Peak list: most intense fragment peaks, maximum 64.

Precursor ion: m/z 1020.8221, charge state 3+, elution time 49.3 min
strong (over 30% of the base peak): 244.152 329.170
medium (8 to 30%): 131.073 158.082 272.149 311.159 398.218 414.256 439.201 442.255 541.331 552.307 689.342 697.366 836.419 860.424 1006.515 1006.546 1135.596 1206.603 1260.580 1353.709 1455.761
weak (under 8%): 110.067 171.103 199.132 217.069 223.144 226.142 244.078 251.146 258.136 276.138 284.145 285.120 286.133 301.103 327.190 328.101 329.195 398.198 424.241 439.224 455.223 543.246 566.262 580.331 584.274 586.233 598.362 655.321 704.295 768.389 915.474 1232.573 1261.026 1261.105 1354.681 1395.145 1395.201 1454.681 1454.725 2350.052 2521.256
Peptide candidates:
* [Carbamidomethyl]-TIGLVGLGDQDTYSETFAEGIFHIYEK (medium)
Precursor neutral mass: 3059.444 Da
Matched peaks: HI internal 251.146, y2-H2O 258.136, b3-H2O 311.159, b3 329.170, IFH internal 398.218, b4-H2O 424.241, y3 439.224, b4 442.255, b5 541.331, y4 552.307, b6-H2O 580.331, b6 598.362, y5 689.342, y6 836.419, y8 1006.546, y9 1135.596, y10 1206.603, y22^2 1260.580, y11 1353.709, y25^2 1395.145, y12 1454.725, y20 2350.052

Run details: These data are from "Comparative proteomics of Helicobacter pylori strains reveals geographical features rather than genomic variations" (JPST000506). Sample conditions: organism: Helicobacter pylori. Proteins were proteolysed with trypsin.